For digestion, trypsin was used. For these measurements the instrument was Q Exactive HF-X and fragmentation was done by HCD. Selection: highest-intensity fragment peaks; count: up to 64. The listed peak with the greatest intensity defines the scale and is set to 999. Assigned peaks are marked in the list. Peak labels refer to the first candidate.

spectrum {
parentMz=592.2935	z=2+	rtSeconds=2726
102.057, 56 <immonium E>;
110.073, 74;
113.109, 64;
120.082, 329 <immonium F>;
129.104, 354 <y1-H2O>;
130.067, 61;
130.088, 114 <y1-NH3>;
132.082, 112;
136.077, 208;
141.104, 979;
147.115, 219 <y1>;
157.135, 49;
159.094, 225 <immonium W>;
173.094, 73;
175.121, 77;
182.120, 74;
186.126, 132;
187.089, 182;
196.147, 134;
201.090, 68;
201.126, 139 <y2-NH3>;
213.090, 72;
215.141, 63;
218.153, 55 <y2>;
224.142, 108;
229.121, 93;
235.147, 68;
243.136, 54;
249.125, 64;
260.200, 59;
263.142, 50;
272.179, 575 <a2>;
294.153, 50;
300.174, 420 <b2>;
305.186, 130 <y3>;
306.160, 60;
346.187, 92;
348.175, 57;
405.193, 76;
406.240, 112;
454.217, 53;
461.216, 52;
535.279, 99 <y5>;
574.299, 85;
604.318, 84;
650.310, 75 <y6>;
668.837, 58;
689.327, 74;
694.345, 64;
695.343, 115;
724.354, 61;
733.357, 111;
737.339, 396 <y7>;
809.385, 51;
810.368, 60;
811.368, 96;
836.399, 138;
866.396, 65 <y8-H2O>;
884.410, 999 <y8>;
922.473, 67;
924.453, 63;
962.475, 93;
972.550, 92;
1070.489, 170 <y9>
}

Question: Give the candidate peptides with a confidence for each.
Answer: IWFSDETSAK
ID confidence: 0.99

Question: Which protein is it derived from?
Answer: Na+/H+ antiporter (KII88_03005, A0AB35FXX4, Leuconostoc gelidum), residues 567 to 576 (other genes whose proteins hold it: 2).